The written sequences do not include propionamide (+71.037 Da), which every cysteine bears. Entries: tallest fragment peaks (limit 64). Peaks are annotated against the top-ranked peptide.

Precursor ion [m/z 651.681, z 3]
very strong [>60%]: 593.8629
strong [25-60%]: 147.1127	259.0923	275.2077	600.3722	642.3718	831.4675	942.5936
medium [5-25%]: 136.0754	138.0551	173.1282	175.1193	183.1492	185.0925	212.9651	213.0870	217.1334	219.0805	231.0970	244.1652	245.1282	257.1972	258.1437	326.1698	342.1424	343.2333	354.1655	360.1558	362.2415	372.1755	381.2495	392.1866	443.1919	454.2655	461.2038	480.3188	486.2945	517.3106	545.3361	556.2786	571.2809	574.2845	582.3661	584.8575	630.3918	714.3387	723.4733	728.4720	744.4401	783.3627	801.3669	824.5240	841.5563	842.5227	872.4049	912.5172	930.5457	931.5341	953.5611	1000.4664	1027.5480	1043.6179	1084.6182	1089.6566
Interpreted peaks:
147.1127,y1 +K
244.1652,y2 +P
343.2333,y3 +V
723.4733,y7
362.2415,y7++
824.5240,y8 +T
953.5611,y9 +E
Peptide: RVDGEESARETPIGLVPK, 0.90
Molecular formula: C83H141N25O29 | Monoisotopic mass: 1952.0327 Da | Backbone bonds with an ion: 6 of 17 | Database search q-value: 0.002 | Protein: Phosphoenolpyruvate carboxykinase (PEPCK-M, Q8HYZ3) | Location: 2-19 | Species: Bos taurus | Observed mass: 1952.021 Da | Residues the ladder does not order: R1-R9, P12-L15
Looks chimeric with: EELVSNLGTIAR (2+), giving y1 175.1193, b2 259.0923, b3 372.1755, y5 517.3106, y6 630.3918, y7 744.4401, y8 831.4675, y10 1043.6179

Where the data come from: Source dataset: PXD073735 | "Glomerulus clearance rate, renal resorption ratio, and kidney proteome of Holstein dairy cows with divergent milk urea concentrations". Sample: Bos taurus. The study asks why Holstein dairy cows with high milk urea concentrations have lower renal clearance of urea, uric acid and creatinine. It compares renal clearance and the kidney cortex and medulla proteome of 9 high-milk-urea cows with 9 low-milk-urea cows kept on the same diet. Digestion protease: trypsin. The measurements were made on Q Exactive HF.